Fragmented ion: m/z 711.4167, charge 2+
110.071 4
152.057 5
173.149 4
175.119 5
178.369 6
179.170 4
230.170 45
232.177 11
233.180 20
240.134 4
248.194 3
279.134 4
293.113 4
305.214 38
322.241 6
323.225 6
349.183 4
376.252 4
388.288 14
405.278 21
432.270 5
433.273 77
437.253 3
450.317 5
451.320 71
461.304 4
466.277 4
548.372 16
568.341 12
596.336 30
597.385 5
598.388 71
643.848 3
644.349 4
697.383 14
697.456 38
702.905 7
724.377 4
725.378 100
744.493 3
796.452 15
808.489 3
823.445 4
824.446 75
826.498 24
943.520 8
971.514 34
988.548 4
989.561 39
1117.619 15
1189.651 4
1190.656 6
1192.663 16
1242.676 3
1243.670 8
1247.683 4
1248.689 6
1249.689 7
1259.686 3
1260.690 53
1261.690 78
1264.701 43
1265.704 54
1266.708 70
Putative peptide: (tmtpro)-SFGEVFK(tmtpro)
Estimated probability: 85%
Could also be: other, 15%
PTMs: a TMTpro tag on the N-terminus and a TMTpro tag on K7
Chemical formula: C55[13C]14H106N10[15N]4O17
Calculated monoisotopic mass: 1420.8211 Da
Mass error: -1.6 ppm
Share of listed intensity explained: 43%
Cleavages seen: 4 of 6
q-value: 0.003
Observed mass: 1420.819 Da
Residues the ladder does not order: S1-G3
Fragment assignments: y1 451.320; y2 598.388; y3 697.456; y4 826.498; b3 596.336; b4 725.378; b5 824.446; b6 971.514; y4-H2O 808.489; a3 568.341; a4 697.383; a5 796.452; a6 943.520; precursor-NH3²⁺ 702.905; whole tag 305.214

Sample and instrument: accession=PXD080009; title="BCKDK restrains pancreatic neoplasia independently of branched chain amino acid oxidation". This one is from Mus musculus. Conditions of this sample: material: pancreas tissue; extract: phosphopeptide enrichment (Fe-NTA). The digestion used trypsin. Fragmentation: HCD; instrument: Orbitrap Fusion Lumos.